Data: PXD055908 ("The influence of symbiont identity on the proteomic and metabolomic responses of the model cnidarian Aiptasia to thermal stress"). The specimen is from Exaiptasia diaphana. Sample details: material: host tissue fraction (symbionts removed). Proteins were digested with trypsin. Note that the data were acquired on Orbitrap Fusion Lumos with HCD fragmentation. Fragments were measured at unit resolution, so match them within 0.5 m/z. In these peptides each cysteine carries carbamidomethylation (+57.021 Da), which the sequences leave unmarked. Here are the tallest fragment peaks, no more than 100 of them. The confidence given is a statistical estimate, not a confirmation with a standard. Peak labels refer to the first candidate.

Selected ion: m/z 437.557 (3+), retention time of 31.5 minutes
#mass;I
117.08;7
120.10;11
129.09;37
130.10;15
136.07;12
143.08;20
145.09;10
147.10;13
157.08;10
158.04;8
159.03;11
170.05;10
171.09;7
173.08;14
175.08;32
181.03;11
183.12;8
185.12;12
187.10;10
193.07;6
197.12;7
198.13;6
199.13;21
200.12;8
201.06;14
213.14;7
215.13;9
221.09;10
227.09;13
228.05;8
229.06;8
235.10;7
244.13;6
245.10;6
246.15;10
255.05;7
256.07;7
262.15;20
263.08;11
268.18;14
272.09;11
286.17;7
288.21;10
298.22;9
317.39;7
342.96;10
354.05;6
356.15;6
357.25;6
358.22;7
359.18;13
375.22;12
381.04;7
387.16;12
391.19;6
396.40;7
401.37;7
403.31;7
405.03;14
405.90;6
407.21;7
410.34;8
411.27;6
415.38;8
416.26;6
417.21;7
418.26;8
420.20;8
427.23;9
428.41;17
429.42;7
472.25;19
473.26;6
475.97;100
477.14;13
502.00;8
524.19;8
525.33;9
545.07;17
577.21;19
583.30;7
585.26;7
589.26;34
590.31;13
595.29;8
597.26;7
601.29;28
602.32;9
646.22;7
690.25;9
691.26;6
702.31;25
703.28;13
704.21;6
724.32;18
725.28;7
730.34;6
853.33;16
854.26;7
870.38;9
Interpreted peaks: 175.08 [y1], 288.21 [y2], 387.16 [y3], 524.19 [y4], 595.29 [y5], 298.22 [y5++], 724.32 [y6], 853.33 [y7], 427.23 [y7++], 475.97 [y8++], 525.33 [y9++], 262.15 [b2], 157.08 [y1-H2O], 725.28 [y6 isotope], 854.26 [y7 isotope]
Interpretation: NM[Oxidation]VPEEAHVLR
Est. probability: 0.99
Mods: oxidation on M2
Bonds covered: 9 of 10
Observed mass: 1309.649 Da